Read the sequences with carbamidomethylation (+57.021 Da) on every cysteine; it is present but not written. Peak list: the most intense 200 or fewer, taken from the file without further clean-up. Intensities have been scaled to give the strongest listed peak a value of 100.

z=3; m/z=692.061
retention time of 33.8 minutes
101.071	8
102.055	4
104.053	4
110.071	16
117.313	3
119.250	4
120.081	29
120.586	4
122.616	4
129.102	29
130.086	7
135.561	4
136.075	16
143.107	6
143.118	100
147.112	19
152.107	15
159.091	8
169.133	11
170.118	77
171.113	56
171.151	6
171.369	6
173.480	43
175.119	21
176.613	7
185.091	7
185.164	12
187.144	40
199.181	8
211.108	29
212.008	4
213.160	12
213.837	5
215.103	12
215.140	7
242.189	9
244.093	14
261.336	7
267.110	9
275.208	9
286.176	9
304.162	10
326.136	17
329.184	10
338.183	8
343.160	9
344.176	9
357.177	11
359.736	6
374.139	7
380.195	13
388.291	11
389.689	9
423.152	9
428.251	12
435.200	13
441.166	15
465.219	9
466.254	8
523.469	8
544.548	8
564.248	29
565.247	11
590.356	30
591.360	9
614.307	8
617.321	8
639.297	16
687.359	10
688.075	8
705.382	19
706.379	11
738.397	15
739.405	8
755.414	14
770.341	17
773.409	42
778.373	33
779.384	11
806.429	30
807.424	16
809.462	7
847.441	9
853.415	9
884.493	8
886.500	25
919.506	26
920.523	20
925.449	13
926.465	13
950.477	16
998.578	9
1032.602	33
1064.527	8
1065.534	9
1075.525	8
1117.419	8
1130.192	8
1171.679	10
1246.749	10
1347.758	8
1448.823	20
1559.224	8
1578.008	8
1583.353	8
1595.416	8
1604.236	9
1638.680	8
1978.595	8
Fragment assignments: y1 147.112 | y2 275.208 | y3 388.291 | y5 590.356 | y6 705.382 | y7 806.429 | y8 919.506 | y9 1032.602 | y10 1246.749 | y11 1347.758 | y12 1448.823 | b2 171.113 | y1-H2O 129.102 | y1-NH3 130.086 | y6-H2O 687.359 | a2 143.118 | a3 242.189 | int DAG 244.093 | int VDAG 343.160 | int DAGI 357.177 | y5 13C 591.360 | y6 13C 706.379
Assignment: AVVDAGITTK[+86.0368]LLTDSDLKK, probability 90%
Modified residues: hydroxyisobutyrylation on K10
Calculated monoisotopic mass: 2073.1569 Da
Matched intensity: 31%
Cleavages seen: 12 of 18
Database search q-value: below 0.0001
Protein's organism: Mus musculus
Measured neutral mass: 2073.161 Da

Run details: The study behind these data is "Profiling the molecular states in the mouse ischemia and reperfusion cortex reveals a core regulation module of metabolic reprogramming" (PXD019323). The sample under study is from Mus musculus. Brain tissue lysed in 8 M urea, reduced, alkylated, trypsin digested; lactylpeptides enriched with pan anti-lactyllysine antibody beads; nanoLC (EASY-nLC 1000, 15 cm C18) on Q Exactive Plus, DDA top 12. Enzyme: trypsin. Setup: Q Exactive Plus, HCD.